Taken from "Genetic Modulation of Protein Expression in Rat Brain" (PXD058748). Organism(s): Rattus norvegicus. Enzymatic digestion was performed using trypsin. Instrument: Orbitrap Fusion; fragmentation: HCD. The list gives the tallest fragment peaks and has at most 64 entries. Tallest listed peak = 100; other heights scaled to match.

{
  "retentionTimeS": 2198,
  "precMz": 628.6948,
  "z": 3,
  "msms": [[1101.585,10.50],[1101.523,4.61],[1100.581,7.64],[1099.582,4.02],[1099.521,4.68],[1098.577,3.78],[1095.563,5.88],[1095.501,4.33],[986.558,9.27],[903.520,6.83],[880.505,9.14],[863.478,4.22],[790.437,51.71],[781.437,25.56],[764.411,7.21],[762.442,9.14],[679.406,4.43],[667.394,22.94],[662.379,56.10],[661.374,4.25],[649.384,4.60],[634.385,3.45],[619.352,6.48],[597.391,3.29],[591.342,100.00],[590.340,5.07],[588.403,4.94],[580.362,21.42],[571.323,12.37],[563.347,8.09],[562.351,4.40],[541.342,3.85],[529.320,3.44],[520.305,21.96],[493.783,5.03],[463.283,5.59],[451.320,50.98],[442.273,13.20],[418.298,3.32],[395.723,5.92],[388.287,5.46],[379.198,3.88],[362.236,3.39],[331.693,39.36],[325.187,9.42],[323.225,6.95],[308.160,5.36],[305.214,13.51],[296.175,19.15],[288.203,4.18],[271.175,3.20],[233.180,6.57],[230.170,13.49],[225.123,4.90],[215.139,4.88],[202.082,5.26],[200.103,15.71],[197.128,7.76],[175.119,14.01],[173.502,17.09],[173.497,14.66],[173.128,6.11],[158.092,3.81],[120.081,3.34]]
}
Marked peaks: 451.32 (y1) | 580.36 (y2) | 667.39 (y3) | 781.44 (y4) | 880.51 (y5) | 362.24 (b1) | 463.28 (b2) | 520.31 (b3) | 591.34 (b4) | 662.38 (b5) | 790.44 (b6) | 903.52 (b7) | 562.35 (y2-18) | 649.38 (y3-18) | 764.41 (y4-17) | 863.48 (y5-17) | 986.56 (b8-18) | 563.35 (a4) | 634.39 (a5) | 762.44 (a6) | 197.13 (int LT-18) | 200.10 (int AQ) | 202.08 (int NS) | 215.14 (int LT) | 305.21 (whole tag)
ID: [TMTpro]-GTGAAQLTVNSEK[TMTpro]
Conf.: 99%
Chemical formula: C68[13C]14H140N18[15N]4O27
Monoisotopic mass: 1883.0609 Da
Cleavages seen: 12 of 12
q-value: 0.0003
Order not shown by the fragments: none